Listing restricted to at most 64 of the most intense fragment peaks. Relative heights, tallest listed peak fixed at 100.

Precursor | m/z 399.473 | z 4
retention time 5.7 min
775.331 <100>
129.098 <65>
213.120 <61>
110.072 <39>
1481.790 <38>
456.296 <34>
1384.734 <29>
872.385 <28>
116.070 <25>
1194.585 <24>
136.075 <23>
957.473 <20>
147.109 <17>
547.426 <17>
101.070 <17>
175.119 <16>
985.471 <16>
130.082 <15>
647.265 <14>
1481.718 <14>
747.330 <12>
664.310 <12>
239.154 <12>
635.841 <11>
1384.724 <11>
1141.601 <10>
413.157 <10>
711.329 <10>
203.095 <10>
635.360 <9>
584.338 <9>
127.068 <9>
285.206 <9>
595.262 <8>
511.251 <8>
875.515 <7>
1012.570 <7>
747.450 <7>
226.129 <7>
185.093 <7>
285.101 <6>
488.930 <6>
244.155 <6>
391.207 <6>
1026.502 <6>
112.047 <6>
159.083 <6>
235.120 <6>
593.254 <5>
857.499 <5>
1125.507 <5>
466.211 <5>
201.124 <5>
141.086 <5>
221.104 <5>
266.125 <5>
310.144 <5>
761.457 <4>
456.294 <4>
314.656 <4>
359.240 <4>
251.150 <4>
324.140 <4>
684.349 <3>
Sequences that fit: {"LPDKEHQYKPAIR": "99%"}
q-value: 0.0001
Stretches of unproven order: Y8-K9, A11-I12
Peak labels: y1 at 175.119 | y3 at 359.240 | y4 at 456.294 | y6 at 747.450 | y7 at 875.515 | y8 at 1012.570 | y9 at 1141.601 | y10 2+ at 635.360 | y11 at 1384.734 | y12 at 1481.790 | immonium Q at 101.070 | immonium H at 110.072 | immonium Y at 136.075

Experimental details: Peptides were produced with trypsin as the protease.